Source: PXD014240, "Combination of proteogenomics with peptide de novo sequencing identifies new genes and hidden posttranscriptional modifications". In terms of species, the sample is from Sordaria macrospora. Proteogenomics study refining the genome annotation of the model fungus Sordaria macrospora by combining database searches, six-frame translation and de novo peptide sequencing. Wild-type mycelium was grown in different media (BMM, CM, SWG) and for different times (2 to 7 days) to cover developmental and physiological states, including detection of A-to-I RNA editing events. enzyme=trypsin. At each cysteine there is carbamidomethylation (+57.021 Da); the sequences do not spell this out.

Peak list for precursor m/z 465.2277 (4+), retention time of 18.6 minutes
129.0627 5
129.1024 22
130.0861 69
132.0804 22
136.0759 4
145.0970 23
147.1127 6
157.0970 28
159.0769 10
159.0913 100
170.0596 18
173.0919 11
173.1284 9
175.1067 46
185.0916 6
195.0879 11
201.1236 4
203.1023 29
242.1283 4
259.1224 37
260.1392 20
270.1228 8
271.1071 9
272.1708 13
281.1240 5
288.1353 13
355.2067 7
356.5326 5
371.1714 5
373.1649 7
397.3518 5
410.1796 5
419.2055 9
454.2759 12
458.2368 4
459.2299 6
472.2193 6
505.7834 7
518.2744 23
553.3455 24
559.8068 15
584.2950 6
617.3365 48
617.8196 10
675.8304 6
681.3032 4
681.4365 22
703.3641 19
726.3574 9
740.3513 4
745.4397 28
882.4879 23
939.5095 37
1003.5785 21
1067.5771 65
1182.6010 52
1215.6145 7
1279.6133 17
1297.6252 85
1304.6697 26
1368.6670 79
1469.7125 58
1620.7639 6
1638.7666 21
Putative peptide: TTWTADDGAGHKVVM(ox)PR - 0.99
Molecular formula: C79H124N24O26S | Mass error: -1.2 ppm | Share of listed intensity explained: 74% | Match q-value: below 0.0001 | Taxon: Sordaria macrospora | Residues whose order the peaks leave open: P16-R17
Assigned peaks:
  145.0970 TA-CO internal
  159.0913 immonium W
  173.0919 TA internal
  175.1067 a2
  185.0916 b2-H2O
  195.0879 GH internal
  203.1023 b2
  260.1392 TW-CO internal
  270.1228 TW-H2O internal
  272.1708 y2
  288.1353 TW internal
  355.2067 y3-CH4SO
  356.5326 y10^3+
  371.1714 b3-H2O
  419.2055 y3
  454.2759 y4-CH4SO
  472.2193 b4-H2O
  505.7834 y9^2+
  518.2744 y4
  553.3455 y5-CH4SO
  617.3365 y5
  675.8304 y13-H2O^2+
  681.4365 y6-CH4SO
  726.3574 y14-H2O^2+
  745.4397 y6
  882.4879 y7
  939.5095 y8
  1003.5785 y10-CH4SO
  1067.5771 y10
  1182.6010 y11
  1279.6133 y12-H2O
  1297.6252 y12
  1304.6697 y13-CH4SO
  1368.6670 y13
  1469.7125 y14
  1638.7666 y15-NH3